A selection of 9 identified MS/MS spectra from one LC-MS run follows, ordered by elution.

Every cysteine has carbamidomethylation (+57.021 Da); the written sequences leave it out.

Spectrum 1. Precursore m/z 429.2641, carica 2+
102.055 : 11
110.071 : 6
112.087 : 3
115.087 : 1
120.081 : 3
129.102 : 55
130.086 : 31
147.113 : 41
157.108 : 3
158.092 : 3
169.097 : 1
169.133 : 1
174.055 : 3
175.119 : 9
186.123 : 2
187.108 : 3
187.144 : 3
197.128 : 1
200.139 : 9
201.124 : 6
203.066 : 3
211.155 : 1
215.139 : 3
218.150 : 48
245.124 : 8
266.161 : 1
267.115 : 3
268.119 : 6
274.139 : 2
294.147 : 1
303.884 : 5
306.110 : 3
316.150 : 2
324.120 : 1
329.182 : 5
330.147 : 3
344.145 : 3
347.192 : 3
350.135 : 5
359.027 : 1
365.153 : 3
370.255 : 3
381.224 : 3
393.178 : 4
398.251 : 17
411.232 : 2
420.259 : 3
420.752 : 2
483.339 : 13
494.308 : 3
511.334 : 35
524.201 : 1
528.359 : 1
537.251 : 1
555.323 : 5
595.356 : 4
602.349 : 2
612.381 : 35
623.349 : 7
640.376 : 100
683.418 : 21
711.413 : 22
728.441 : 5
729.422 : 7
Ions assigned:
  147.113 y_1
  218.150 y_2
  347.192 y_3
  266.161 y_5 2+
  602.349 y_6
  398.251 b_4
  511.334 b_5
  640.376 b_6
  711.413 b_7
  129.102 y_1-H2O
  130.086 y_1-NH3
  200.139 y_2-H2O
  201.124 y_2-NH3
  329.182 y_3-H2O
  381.224 b_4-NH3
  494.308 b_5-NH3
  623.349 b_6-NH3
  370.255 a_4
  483.339 a_5
  612.381 a_6
  683.418 a_7
  420.259 precursor-H2O 2+
  420.752 precursor-NH3 2+
  102.055 Imm-E
  112.087 Imm-R-NH3
Putative peptide: RVAALEAK, 99%
Formula: C37H68N12O11
Protein match: Abscission/NoCut checkpoint regulator (ZFYVE19, Q96K21)
Location: 152-159
Measured neutral mass: 856.514 Da

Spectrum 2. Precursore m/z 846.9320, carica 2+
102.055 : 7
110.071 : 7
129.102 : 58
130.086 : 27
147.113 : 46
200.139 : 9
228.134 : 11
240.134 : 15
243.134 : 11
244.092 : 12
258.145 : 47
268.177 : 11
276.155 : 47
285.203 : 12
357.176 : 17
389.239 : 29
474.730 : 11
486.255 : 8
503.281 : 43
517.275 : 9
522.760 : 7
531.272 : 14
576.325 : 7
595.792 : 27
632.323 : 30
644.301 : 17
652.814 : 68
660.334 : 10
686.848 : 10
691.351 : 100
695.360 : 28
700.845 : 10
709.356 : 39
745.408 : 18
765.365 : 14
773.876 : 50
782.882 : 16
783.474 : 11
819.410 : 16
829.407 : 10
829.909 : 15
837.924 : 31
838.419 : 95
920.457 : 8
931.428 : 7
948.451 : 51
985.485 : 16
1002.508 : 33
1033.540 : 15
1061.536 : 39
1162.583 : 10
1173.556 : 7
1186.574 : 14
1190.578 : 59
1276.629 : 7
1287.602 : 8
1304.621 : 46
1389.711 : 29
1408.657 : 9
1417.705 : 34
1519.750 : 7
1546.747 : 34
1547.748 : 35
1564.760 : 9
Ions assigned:
  147.113 y_1
  276.155 y_2
  389.239 y_3
  503.281 y_4
  632.323 y_5
  745.408 y_6
  1002.508 y_8
  1408.657 y_11
  1564.760 y_12
  782.882 y_12 2+
  285.203 b_2
  576.325 b_4
  691.351 b_5
  819.410 b_6
  948.451 b_7
  474.730 b_7 2+
  1061.536 b_8
  531.272 b_8 2+
  1190.578 b_9
  595.792 b_9 2+
  1304.621 b_10
  652.814 b_10 2+
  1417.705 b_11
  709.356 b_11 2+
  1546.747 b_12
  773.876 b_12 2+
  129.102 y_1-H2O
  130.086 y_1-NH3
  258.145 y_2-H2O
  486.255 y_4-NH3
  985.485 y_8-NH3
  268.177 b_2-NH3
  931.428 b_7-NH3
  522.760 b_8-NH3 2+
  1173.556 b_9-NH3
  1287.602 b_10-NH3
  644.301 b_10-NH3 2+
  700.845 b_11-NH3 2+
  765.365 b_12-NH3 2+
  920.457 a_7
  1033.540 a_8
  1162.583 a_9
  1276.629 a_10
  1389.711 a_11
  837.924 precursor-H2O 2+
  838.419 precursor-NH3 2+
  200.139 NL-CO internal
  228.134 NL internal
  243.134 EI internal
  244.092 DQ internal
  357.176 IEN internal
  102.055 Imm-E
  1547.748 b_12 M+1
Putative peptide: KRQYDQEIENLEK, 99%
Formula: C72H117N21O26
Protein match: STE20-like serine/threonine-protein kinase (SLK, Q9H2G2)
Location: 871-883
Measured neutral mass: 1691.849 Da

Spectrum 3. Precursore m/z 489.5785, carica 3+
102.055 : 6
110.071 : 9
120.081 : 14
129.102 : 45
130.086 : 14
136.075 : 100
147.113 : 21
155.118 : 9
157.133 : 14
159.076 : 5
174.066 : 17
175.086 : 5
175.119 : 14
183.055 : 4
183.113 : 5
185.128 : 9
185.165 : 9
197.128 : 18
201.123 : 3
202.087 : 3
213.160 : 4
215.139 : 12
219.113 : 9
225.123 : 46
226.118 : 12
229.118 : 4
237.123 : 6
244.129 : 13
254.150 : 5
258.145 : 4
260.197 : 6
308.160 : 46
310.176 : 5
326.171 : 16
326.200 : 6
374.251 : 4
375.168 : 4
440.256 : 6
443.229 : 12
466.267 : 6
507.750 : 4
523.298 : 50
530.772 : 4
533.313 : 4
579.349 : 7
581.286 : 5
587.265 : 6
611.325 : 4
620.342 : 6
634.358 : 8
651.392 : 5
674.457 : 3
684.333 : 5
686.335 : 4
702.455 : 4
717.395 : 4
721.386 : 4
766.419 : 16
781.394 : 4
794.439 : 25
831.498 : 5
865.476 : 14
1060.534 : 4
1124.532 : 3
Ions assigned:
  147.113 y_1
  260.197 y_2
  533.313 y_4
  634.358 y_5
  781.394 y_6
  1124.532 y_9
  684.333 y_11 2+
  587.265 b_5
  686.335 b_6
  129.102 y_1-H2O
  130.086 y_1-NH3
  717.395 y_6-CH4SO
  1060.534 y_9-CH4SO
  326.171 b_3-NH3
  102.055 Imm-E
Putative peptide: VDKEDVM(ox)TCLIK, 90%
Formula: C61H107N15O22S2
Protein match: 4'-phosphopantetheine phosphatase (PANK4, Q9NVE7)
Location: 142-153
Measured neutral mass: 1465.714 Da

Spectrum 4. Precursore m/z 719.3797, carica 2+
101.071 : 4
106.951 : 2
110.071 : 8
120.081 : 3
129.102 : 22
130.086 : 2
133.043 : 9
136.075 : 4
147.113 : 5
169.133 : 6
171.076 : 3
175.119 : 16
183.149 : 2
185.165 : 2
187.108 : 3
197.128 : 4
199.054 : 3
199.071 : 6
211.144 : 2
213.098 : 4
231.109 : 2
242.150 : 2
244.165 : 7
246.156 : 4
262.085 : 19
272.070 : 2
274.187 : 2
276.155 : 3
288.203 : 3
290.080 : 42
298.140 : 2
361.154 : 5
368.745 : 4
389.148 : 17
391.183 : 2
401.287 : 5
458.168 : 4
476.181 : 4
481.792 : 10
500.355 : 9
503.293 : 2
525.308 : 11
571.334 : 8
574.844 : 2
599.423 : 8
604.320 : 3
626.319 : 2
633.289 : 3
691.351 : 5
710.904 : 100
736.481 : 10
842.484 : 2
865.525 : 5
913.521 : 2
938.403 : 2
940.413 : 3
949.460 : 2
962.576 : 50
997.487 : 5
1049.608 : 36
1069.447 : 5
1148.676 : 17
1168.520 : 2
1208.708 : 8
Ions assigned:
  175.119 y_1
  288.203 y_2
  401.287 y_3
  500.355 y_4
  599.423 y_5
  736.481 y_6
  368.745 y_6 2+
  865.525 y_7
  962.576 y_8
  481.792 y_8 2+
  1049.608 y_9
  525.308 y_9 2+
  1148.676 y_10
  574.844 y_10 2+
  290.080 b_2
  389.148 b_3
  476.181 b_4
  938.403 b_8
  272.070 b_2-H2O
  458.168 b_4-H2O
  133.043 a_1
  262.085 a_2
  361.154 a_3
  187.108 VS internal
  110.071 Imm-H
Putative peptide: CEVSPEHVVLLR, 99%
Formula: C62H104N18O19S
Protein match: Protein cordon-bleu (COBL, O75128)
Location: 188-199
Measured neutral mass: 1436.745 Da

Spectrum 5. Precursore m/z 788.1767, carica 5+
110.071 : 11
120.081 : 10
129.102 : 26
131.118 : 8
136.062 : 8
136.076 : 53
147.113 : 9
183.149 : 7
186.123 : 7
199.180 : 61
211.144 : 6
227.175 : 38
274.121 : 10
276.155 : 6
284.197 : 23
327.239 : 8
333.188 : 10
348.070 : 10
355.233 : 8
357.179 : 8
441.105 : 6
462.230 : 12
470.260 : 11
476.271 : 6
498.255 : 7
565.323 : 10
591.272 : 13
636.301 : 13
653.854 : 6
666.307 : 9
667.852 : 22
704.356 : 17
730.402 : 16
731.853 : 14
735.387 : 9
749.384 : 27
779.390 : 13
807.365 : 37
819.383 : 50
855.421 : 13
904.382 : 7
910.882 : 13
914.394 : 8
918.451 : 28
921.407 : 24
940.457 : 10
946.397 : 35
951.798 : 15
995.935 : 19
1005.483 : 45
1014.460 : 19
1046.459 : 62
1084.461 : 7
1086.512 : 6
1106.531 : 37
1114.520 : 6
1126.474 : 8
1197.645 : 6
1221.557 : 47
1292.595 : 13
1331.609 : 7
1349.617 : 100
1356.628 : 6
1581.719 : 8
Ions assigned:
  147.113 y_1
  276.155 y_2
  476.271 y_4
  636.301 y_5
  807.365 y_7
  921.407 y_8
  1084.461 y_9
  1581.719 y_14
  730.402 b_6
  1197.645 b_11
  667.852 b_12 2+
  749.384 b_13 2+
  855.421 b_15 2+
  1114.520 b_21 2+
  951.798 b_27 3+
  129.102 y_1-H2O
  904.382 y_8-NH3
  565.323 b_5-H2O
  940.457 b_17-H2O 2+
  498.255 PLATD internal
  110.071 Imm-H
  120.081 Imm-F
  136.076 Imm-Y
Putative peptide: LGFKHFPEAGIHYPDSTTGDGKPLATDYNGNCSLEK, 90%
Formula: C174H258N46O57S
Protein match: NADH dehydrogenase [ubiquinone] 1 alpha subcomplex subunit 10, mitochondrial (NDUFA10, O95299)
Location: 81-116
Measured neutral mass: 3935.847 Da
Probably co-isolated: ILGADTSVDLEETGR, 2+, precursor 788.40. Ions: b_2 227.175, b_3 284.197, y_3 333.188, b_4 355.233, y_4 462.230, b_5 470.260, y_5 591.272, y_6 704.356, y_7 819.383, y_8 918.451, y_9 1005.483, y_10 1106.531, y_11 1221.557, y_12 1292.595, y_13 1349.617

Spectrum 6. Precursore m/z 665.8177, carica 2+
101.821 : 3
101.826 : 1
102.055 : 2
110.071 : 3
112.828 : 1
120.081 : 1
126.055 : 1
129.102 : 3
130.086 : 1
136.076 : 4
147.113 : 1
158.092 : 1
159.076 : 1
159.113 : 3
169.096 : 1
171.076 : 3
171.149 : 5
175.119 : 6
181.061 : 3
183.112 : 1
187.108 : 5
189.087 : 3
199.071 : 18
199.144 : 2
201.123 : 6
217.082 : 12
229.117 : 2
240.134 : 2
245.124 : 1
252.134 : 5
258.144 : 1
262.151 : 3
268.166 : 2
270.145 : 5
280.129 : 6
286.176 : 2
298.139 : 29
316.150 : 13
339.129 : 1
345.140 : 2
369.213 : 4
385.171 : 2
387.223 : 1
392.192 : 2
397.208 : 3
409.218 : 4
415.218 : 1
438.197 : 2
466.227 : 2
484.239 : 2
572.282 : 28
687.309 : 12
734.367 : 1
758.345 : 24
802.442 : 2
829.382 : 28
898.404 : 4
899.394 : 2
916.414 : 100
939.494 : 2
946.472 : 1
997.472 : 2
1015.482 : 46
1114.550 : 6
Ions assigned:
  175.119 y_1
  262.151 y_2
  409.218 y_3
  572.282 y_4
  687.309 y_5
  758.345 y_6
  829.382 y_7
  916.414 y_8
  1015.482 y_9
  1114.550 y_10
  217.082 b_2
  316.150 b_3
  415.218 b_4
  158.092 y_1-NH3
  245.124 y_2-NH3
  392.192 y_3-NH3
  898.404 y_8-H2O
  899.394 y_8-NH3
  997.472 y_9-H2O
  199.071 b_2-H2O
  298.139 b_3-H2O
  397.208 b_4-H2O
  484.239 b_5-H2O
  102.055 a_1
  189.087 a_2
  387.223 a_4
  159.076 SA internal
  159.113 SV-CO internal
  169.096 SV-H2O internal
  171.149 VV-CO internal
  187.108 SV internal
  199.144 VV internal
  240.134 VSA-H2O internal
  258.144 VSA internal
  268.166 SVV-H2O internal
  286.176 SVV internal
  345.140 SAAD internal
  120.081 Imm-F
  136.076 Imm-Y
Putative peptide: ESVVSAADYFSR, 99%
Formula: C58H87N15O21
Protein match: Leucine-rich repeat flightless-interacting protein 2 (LRRFIP2, Q9Y608)
Location: 259-270
Measured neutral mass: 1329.621 Da

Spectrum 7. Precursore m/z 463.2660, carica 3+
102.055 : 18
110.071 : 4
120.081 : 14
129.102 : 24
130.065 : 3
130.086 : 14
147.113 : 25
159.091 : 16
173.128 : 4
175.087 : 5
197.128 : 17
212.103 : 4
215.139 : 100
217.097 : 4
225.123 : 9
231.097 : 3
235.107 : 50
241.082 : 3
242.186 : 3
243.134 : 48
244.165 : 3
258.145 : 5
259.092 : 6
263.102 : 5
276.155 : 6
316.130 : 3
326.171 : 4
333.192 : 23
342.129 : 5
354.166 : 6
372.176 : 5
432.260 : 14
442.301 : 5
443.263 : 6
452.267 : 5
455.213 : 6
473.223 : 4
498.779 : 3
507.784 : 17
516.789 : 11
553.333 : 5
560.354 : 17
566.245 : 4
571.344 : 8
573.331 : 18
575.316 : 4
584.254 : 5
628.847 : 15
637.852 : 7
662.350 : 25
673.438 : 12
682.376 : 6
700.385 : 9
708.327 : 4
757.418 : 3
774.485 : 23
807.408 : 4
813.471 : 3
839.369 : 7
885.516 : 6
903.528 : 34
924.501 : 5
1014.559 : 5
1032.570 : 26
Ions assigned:
  147.113 y_1
  333.192 y_2
  432.260 y_3
  560.354 y_4
  673.438 y_5
  774.485 y_6
  903.528 y_7
  452.267 y_7 2+
  1032.570 y_8
  516.789 y_8 2+
  573.331 y_9 2+
  637.852 y_10 2+
  243.134 b_2
  129.102 y_1-H2O
  130.086 y_1-NH3
  885.516 y_7-H2O
  443.263 y_7-H2O 2+
  1014.559 y_8-H2O
  507.784 y_8-H2O 2+
  628.847 y_10-H2O 2+
  225.123 b_2-H2O
  215.139 a_2
  231.097 ET internal
  241.082 EE-H2O internal
  242.186 IK internal
  259.092 EE internal
  354.166 ELE-H2O internal
  372.176 ELE internal
  442.301 TIKV internal
  473.223 LEET internal
  102.055 Imm-E
  159.091 Imm-W
Putative peptide: IELEETIKVWK, 99%
Formula: C65H106N14O19
Protein match: NADH dehydrogenase [ubiquinone] 1 alpha subcomplex subunit 6 (NDUFA6, P56556)
Location: 88-98
Measured neutral mass: 1386.776 Da

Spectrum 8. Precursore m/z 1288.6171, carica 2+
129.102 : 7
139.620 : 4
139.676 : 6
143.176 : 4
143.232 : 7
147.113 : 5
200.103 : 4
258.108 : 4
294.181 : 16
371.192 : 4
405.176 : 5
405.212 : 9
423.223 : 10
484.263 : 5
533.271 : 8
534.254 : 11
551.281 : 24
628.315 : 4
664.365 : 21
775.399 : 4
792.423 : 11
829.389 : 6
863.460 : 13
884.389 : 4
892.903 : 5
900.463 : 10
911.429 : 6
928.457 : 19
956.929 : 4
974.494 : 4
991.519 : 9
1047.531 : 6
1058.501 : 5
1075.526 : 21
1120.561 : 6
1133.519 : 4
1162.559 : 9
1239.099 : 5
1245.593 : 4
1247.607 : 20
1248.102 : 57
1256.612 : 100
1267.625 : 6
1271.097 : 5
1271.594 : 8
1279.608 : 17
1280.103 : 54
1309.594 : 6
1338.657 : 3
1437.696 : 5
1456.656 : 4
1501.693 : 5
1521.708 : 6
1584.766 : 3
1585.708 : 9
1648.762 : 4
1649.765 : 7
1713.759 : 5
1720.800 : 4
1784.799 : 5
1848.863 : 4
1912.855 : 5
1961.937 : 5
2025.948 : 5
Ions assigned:
  147.113 y_1
  294.181 y_2
  423.223 y_3
  551.281 y_4
  664.365 y_5
  792.423 y_6
  863.460 y_7
  991.519 y_8
  1120.561 y_9
  1267.625 y_10
  1501.693 y_12
  1648.762 y_13
  200.103 b_2
  484.263 b_4
  628.315 b_6
  829.389 b_8
  928.457 b_9
  1075.526 b_10
  1162.559 b_11
  1309.594 b_12
  1456.656 b_13
  1585.708 b_14
  1713.759 b_15
  1784.799 b_16
  892.903 b_16 2+
  1912.855 b_17
  956.929 b_17 2+
  2025.948 b_18
  129.102 y_1-H2O
  405.212 y_3-H2O
  533.271 y_4-H2O
  534.254 y_4-NH3
  775.399 y_6-NH3
  974.494 y_8-NH3
  1437.696 y_12-CH4SO
  1584.766 y_13-CH4SO
  911.429 b_9-NH3
  1058.501 b_10-NH3
  1245.593 b_12-CH4SO
  1521.708 b_14-CH4SO
  1649.765 b_15-CH4SO
  1720.800 b_16-CH4SO
  884.389 b_16-NH3 2+
  1848.863 b_17-CH4SO
  1961.937 b_18-CH4SO
  1133.519 b_20-NH3 2+
  900.463 a_9
  1047.531 a_10
  1256.612 precursor-CH4SO 2+
  1279.608 precursor-H2O 2+
  1280.103 precursor-NH3 2+
  258.108 EQ internal
  371.192 IQE internal
  405.176 FEQ internal
Putative peptide: QAQRGSSNVFSM(ox)FEQAQIQEFK, 95%
Formula: C111H170N32O37S
Protein match: Myosin regulatory light chain 2, atrial isoform (MYL7, Q01449)
Location: 17-38
Measured neutral mass: 2575.220 Da

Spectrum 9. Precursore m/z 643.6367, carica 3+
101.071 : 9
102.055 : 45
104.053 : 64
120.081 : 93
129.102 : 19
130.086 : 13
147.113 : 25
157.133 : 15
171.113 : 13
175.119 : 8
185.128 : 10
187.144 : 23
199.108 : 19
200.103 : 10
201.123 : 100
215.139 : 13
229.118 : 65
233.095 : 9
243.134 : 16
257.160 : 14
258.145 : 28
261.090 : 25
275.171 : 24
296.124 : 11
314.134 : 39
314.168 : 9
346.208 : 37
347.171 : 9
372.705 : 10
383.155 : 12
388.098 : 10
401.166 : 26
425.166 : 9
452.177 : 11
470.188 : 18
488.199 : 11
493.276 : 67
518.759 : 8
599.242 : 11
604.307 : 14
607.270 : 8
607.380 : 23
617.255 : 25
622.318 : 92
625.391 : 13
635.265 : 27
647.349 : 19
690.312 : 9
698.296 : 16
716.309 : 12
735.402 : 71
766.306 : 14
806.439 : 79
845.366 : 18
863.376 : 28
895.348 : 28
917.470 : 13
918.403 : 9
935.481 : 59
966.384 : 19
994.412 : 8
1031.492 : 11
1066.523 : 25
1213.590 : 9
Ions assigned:
  147.113 y_1
  275.171 y_2
  346.208 y_3
  493.276 y_4
  622.318 y_5
  735.402 y_6
  806.439 y_7
  935.481 y_8
  1066.523 y_9
  1213.590 y_10
  229.118 b_2
  716.309 b_7
  863.376 b_8
  994.412 b_9
  129.102 y_1-H2O
  130.086 y_1-NH3
  257.160 y_2-H2O
  258.145 y_2-NH3
  604.307 y_5-H2O
  917.470 y_8-H2O
  698.296 b_7-H2O
  845.366 b_8-H2O
  201.123 a_2
  157.133 AI-CO internal
  171.113 PT-CO internal
  185.128 AI internal
  199.108 PT internal
  200.103 AQ internal
  215.139 IE-CO internal
  233.095 ME-CO internal
  243.134 IE internal
  261.090 ME internal
  296.124 PTD-H2O internal
  314.134 PTD internal
  314.168 EAI internal
  347.171 FAQ internal
  401.166 PTDS internal
  488.199 PTDSS internal
  635.265 PTDSSF internal
  101.071 Imm-Q
  102.055 Imm-E
  104.053 Imm-M
  120.081 Imm-F
Putative peptide: VEPTDSSFMEAIEFAQK, 99%
Formula: C85H129N19O30S
Protein match: Hydroxyacid-oxoacid transhydrogenase, mitochondrial (ADHFE1, Q8IWW8)
Location: 112-128
Measured neutral mass: 1927.888 Da

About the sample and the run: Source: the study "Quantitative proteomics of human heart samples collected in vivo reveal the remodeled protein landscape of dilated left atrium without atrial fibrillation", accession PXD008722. Species sampled: Homo sapiens. Experimental condition: material: right atrium biopsy; clinical group: mitral valve regurgitation; fraction: 10. Enzyme: trypsin. Instrument: Q Exactive; fragmentation: HCD.